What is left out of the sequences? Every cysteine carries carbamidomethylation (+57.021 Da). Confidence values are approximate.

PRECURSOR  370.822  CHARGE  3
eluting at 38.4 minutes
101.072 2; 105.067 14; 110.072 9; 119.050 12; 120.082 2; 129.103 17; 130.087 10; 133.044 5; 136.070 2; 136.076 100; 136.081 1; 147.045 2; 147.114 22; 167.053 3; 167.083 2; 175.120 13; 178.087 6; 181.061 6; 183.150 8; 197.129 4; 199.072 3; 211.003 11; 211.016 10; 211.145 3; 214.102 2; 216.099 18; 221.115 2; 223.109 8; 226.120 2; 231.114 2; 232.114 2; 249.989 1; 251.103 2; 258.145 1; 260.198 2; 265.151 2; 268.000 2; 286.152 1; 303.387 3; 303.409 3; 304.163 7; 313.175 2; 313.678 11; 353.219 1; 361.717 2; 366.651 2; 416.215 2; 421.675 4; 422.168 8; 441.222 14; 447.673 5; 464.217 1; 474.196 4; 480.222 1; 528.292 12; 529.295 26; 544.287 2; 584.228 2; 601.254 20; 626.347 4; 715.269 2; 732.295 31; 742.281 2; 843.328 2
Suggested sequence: YSQMCHER, 0.99
Modified residues: only the fixed ones; Theoretical neutral mass: 1109.4382 Da; Matched intensity: 53%; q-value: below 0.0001; From protein: pseudouridine 5'-phosphatase (Gs1l, E2QCN9); Species: Drosophila melanogaster; Precursor neutral mass: 1109.444 Da
Assignments: 101.072: imm Q, 110.072: imm H, 133.044: imm C(cam), 136.076: imm Y, 175.120: y1+, 216.099: SQ internal, 221.115: y3++, 223.109: a2+, 251.103: b2+, 286.152: y2-H2O+, 304.163: y2+, 366.651: y5++, 421.675: y6-H2O++, 422.168: y6-NH3++, 441.222: y3+, 474.196: y7++, 584.228: y4-NH3+, 601.254: y4+, 715.269: y5-NH3+, 732.295: y5+, 843.328: y6-NH3+

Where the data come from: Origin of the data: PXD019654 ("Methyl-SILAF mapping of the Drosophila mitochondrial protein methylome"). The biological material was derived from Drosophila melanogaster. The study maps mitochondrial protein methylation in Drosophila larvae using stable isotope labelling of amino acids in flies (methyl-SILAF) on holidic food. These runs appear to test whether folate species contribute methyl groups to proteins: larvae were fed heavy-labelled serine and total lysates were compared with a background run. The digesting enzyme was trypsin. Spectra were acquired by HCD fragmentation.